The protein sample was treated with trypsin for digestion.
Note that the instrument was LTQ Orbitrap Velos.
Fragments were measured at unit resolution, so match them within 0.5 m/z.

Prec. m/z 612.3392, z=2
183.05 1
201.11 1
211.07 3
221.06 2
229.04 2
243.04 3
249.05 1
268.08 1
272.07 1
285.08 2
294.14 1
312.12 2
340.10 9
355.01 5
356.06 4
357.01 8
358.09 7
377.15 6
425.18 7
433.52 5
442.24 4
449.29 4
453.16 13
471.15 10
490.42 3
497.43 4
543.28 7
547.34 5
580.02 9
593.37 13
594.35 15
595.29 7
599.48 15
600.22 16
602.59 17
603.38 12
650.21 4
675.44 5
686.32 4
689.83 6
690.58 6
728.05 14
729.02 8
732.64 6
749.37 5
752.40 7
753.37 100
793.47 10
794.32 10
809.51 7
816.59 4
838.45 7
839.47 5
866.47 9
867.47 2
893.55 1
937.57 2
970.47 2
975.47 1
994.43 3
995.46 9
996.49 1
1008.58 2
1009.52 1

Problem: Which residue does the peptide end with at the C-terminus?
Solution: Arginine, R.

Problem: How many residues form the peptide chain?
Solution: The peptide is 10 residues long.

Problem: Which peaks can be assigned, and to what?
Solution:
y3 +NFR[+6.0201] 442.24
y4 +T 543.28
y6 +PL 753.37
y6++ 377.15
y7 +L 866.47
y8 +E 995.46
b2 +EV 229.04
b3 +E 358.09
b4 +L 471.15
y3-NH3 425.18
b2-H2O 211.07
b3-H2O 340.10
b4-H2O 453.16
a2 201.11
y7 isotope 867.47
y8 isotope 996.49

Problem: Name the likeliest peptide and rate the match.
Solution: EVELPLTNFR[+6.0201] (near certain)

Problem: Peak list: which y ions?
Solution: y3, y4, y6, y7 and y8.

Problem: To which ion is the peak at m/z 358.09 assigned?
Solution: mz=358.09; ion=b3; description=the first 3 residues (EVE), charge 1+

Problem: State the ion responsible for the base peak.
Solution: At m/z 753.37 the ion is y6, which denotes the last 6 residues (PLTNFR), charge 1+.